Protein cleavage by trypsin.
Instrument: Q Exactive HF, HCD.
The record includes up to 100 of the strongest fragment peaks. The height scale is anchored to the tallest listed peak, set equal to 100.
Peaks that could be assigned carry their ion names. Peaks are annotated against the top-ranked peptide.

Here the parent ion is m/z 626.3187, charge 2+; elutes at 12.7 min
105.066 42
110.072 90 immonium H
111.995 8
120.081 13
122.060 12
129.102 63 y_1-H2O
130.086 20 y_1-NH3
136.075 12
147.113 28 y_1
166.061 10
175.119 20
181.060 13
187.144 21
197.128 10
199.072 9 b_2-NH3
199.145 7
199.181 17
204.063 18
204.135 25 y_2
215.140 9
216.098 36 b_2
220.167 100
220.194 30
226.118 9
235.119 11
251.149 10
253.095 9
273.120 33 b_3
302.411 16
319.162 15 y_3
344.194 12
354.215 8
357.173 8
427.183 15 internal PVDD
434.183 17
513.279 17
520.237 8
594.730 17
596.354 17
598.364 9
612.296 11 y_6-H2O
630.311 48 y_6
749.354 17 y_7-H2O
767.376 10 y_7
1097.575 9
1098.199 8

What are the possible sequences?
SQGVIHPVDDGK
P(correct): 0.99
Alternative assignments: none

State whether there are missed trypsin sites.
No site was missed.